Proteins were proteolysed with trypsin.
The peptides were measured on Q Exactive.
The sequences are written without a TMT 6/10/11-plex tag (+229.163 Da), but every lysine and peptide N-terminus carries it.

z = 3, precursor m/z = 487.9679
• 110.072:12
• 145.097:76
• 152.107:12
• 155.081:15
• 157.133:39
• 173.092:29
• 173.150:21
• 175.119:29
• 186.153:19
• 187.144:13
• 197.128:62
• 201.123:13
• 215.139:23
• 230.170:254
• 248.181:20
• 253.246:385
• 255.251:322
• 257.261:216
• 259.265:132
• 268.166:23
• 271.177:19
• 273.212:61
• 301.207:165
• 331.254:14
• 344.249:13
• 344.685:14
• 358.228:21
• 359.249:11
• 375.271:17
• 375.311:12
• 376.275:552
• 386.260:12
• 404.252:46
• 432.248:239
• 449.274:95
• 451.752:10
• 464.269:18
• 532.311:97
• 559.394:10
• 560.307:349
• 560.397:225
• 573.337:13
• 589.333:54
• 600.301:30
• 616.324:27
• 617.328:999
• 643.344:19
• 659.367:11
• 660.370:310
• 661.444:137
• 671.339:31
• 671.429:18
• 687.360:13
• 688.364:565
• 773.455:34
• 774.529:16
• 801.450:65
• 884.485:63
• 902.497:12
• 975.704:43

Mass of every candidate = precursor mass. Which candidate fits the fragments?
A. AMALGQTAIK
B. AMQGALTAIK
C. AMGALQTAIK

B; AMQGALTAIK.

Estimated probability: 0.99
Interpreted peaks: b4 617.328 | b5 688.364 | y1 376.275 | b3 560.307 | a5 660.370 | intact tag 230.170 | b2 432.248 | y3 560.397 | b1 301.207 | y4 661.444 | a3 532.311 | int. TA-CO 145.097 | b6 801.450 | b7-H2O 884.485 | int. LT-H2O 197.128 | a1 273.212 | a4 589.333 | a2 404.252 | a6 773.455 | b5-NH3 671.339 | b4-NH3 600.301 | int. TA 173.092 | int. LT 215.139 | y5 774.529 | int. TA-H2O 155.081 | int. LT-CO 187.144 | b7 902.497 | y1-NH3 359.249